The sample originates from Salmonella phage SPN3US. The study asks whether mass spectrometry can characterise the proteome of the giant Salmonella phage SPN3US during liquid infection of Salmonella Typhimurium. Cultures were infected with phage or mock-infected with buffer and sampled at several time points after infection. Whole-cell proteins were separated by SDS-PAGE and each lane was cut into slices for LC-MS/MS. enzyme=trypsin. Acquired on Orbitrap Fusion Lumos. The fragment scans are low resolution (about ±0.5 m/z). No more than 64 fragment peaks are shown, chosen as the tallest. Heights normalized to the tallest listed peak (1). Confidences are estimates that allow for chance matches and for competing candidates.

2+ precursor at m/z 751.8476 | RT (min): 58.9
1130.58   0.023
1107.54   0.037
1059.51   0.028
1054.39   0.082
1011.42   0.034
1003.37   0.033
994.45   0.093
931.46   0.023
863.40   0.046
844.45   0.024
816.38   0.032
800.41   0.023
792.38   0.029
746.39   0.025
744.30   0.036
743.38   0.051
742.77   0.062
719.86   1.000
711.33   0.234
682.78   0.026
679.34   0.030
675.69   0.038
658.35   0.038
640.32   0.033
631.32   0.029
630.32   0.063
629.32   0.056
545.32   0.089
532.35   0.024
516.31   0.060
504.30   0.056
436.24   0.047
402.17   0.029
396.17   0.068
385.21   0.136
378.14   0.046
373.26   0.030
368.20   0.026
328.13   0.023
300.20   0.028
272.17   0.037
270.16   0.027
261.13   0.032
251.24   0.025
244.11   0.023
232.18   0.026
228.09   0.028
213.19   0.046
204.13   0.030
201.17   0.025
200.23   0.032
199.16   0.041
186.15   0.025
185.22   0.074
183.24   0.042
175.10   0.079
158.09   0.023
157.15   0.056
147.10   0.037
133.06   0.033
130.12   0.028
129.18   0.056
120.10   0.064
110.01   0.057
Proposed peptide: RLDFM[+15.9949]MQEFNR
Certainty: 80%
Other possibilities: RLDFMM[+15.9949]QEFNR, probability 10%
Localization is not certain.
Assigned peaks, taking the likeliest candidate:
1130.58   0.023 <?>
1107.54   0.037 <?>
1059.51   0.028 <?>
1054.39   0.082 <?>
1011.42   0.034 <?>
1003.37   0.033 <?>
994.45   0.093 <?>
931.46   0.023 <?>
863.40   0.046 <?>
844.45   0.024 <?>
816.38   0.032 <?>
800.41   0.023 <?>
792.38   0.029 <b(6)-H2O>
746.39   0.025 <?>
744.30   0.036 <?>
743.38   0.051 <?>
742.77   0.062 <?>
719.86   1.000 <?>
711.33   0.234 <?>
682.78   0.026 <?>
679.34   0.030 <b(5)>
675.69   0.038 <?>
658.35   0.038 <?>
640.32   0.033 <?>
631.32   0.029 <?>
630.32   0.063 <?>
629.32   0.056 <?>
545.32   0.089 <?>
532.35   0.024 <b(4)>
516.31   0.060 <?>
504.30   0.056 <a(4)>
436.24   0.047 <y(3)>
402.17   0.029 <?>
396.17   0.068 <?>
385.21   0.136 <b(3)>
378.14   0.046 <?>
373.26   0.030 <?>
368.20   0.026 <b(3)-NH3>
328.13   0.023 <?>
300.20   0.028 <?>
272.17   0.037 <y(2)-NH3>
270.16   0.027 <b(2)>
261.13   0.032 <?>
251.24   0.025 <?>
244.11   0.023 <?>
232.18   0.026 <?>
228.09   0.028 <?>
213.19   0.046 <?>
204.13   0.030 <?>
201.17   0.025 <?>
200.23   0.032 <?>
199.16   0.041 <?>
186.15   0.025 <?>
185.22   0.074 <?>
183.24   0.042 <?>
175.10   0.079 <y(1)>
158.09   0.023 <?>
157.15   0.056 <y(1)-H2O>
147.10   0.037 <?>
133.06   0.033 <?>
130.12   0.028 <?>
129.18   0.056 <a(1)>
120.10   0.064 <imm F>
110.01   0.057 <?>